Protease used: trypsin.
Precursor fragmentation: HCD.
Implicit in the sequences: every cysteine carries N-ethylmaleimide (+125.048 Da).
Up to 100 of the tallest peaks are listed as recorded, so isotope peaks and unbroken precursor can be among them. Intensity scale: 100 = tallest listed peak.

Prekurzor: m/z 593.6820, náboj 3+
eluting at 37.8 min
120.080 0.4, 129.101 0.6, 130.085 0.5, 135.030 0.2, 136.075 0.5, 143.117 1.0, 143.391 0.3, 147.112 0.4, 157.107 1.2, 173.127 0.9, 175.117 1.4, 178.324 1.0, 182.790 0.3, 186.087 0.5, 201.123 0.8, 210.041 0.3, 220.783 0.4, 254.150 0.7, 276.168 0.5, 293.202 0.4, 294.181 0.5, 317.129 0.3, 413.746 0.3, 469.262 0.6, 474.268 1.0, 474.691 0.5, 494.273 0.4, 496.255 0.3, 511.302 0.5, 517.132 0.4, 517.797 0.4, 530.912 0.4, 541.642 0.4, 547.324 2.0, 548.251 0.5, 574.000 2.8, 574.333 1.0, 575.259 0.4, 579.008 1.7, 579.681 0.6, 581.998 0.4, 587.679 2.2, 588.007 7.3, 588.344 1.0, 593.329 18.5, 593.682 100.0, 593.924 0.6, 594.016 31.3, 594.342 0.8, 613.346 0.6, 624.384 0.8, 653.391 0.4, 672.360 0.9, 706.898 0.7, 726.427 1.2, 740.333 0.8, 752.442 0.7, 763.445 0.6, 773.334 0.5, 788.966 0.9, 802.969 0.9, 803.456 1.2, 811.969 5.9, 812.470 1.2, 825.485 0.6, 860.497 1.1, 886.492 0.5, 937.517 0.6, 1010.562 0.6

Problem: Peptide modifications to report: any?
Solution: No, none.

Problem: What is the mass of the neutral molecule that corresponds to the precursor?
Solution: 1778.024 Da, i.e. (m/z − 1.00728) × 3.

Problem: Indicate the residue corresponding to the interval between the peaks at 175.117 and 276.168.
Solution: A difference of 101.051 is observed; it matches threonine (T), residue mass 101.048.

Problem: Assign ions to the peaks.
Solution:
y1	175.117
y2	276.168
y4	474.268
y13 2+	706.898
y14 2+	763.445
y15 2+	811.969
b5	511.302
b6	624.384
b7	752.442
b9	937.517
b9 2+	469.262
b12 2+	653.391
b15 2+	802.969
y1-H2O	157.107
y5-NH3	613.346
y6-NH3	726.427
y7-NH3	825.485
y9-NH3	1010.562
y15-NH3 2+	803.456
b5-NH3	494.273
precursor-H2O 3+	587.679
precursor-NH3 3+	588.007
precursor 3+	593.682
internal SL-CO	173.127
internal QG	186.087
internal SL	201.123
precursor-NH3 3+ iso1	588.344
precursor 3+ iso1	594.016
y15 2+ iso1	812.470

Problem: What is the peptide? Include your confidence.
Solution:
1. RPIGSLQGQVLRPTTR	99%

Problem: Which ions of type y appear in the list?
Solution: y1, y2, y4, y13, y14 and y15.

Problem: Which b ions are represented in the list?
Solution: b5, b6, b7, b9, b12 and b15.

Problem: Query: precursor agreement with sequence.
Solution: The m/z calculates to 593.6831, so the error is -1.9 ppm.